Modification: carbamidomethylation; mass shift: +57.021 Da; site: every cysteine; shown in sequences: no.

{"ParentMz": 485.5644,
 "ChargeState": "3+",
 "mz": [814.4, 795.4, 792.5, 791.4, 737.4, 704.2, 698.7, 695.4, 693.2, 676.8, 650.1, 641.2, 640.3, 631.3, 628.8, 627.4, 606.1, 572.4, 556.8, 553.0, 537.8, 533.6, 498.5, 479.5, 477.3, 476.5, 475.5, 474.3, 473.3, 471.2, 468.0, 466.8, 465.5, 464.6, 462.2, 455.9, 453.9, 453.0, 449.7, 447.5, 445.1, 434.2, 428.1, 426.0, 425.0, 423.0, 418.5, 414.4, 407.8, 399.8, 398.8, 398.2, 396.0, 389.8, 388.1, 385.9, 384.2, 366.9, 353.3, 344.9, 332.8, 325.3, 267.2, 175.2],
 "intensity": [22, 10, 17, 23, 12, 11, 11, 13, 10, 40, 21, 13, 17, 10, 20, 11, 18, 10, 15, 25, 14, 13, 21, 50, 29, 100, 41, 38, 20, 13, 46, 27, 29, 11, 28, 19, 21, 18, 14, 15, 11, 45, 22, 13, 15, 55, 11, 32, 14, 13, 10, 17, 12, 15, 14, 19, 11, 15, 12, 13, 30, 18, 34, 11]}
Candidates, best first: {"RPAHAMSDEDVAR": 0.98}
Modified residues: none
Calculated mass: 1453.6732 Da
Backbone bonds with an ion: 8 of 12
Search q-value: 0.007
From protein: Tyrosinase copper-binding domain-containing protein (KP509_08G065000, A0A8T2UAP3)
Protein positions: 84-96
Taxon: Ceratopteris richardii
Neutral mass: 1453.671 Da
Residues whose order the peaks leave open: P2-A3, D8-E9, D10-A12
Fragment assignments:
* 479.5 = parent-H2O+++
* 267.2 = b(5)++
* 332.8 = b(6)++ or b(9)+++
* 462.2 = b(4)
* 791.4 = y(7)
* 650.1 = y(12)++
* 498.5 = b(9)++
* 325.3 = b(3)
* 704.2 = y(6)
* 175.2 = y(1)

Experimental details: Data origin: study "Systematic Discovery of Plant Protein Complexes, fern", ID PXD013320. The sample material stems from Ceratopteris richardii. Sample details: run type: fraction series; material: frond extract; extract: native extract, size exclusion chromatography. Cleaved with trypsin. Instrument of acquisition: Orbitrap Fusion. Fragments were measured at unit resolution, so match them within 0.5 m/z.